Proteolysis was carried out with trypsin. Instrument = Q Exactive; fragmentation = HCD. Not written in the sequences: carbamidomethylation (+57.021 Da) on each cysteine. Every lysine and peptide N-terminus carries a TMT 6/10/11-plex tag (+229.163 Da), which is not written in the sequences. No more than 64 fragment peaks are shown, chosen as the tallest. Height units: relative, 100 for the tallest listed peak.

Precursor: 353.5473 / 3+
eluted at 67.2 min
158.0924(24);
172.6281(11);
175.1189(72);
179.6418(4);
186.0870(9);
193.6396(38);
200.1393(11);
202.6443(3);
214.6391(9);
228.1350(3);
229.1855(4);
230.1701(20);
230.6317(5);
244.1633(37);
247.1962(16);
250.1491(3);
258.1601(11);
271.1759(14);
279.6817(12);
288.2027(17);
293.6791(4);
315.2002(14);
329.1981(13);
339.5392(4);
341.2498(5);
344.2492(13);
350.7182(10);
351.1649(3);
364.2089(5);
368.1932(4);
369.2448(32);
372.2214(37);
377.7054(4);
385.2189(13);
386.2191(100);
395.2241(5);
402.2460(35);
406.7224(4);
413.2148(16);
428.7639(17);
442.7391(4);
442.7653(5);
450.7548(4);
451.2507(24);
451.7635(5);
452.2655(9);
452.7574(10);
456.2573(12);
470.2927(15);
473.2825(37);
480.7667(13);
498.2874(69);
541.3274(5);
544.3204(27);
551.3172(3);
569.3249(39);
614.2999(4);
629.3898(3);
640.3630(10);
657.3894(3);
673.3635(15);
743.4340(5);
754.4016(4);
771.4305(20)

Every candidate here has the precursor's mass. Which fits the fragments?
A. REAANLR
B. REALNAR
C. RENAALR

REAANLR (A).

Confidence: 0.99
Labelled peaks: 386.22 [b5²⁺] | 175.12 [y1] | 498.29 [b2-NH3] | 569.32 [b3-NH3] | 193.64 [b1²⁺] | 473.28 [y4] | 402.25 [y3] | 544.32 [y5] | 158.09 [y1-NH3] | 771.43 [b5] | 230.17 [tag ion] | 288.20 [y2] | 673.36 [y6] | 271.18 [y2-NH3] | 385.22 [y3-NH3] | 329.20 [b4²⁺] | 456.26 [y4-NH3] | 200.14 [internal-NL-CO] | 258.16 [b2²⁺] | 640.36 [b4-NH3] | 186.09 [internal-AN] | 442.77 [b6²⁺] | 743.43 [a5] | 377.71 [b5-NH3²⁺] | 293.68 [b3²⁺] | 754.40 [b5-NH3] | 629.39 [a4] | 228.14 [internal-NL] | 657.39 [b4]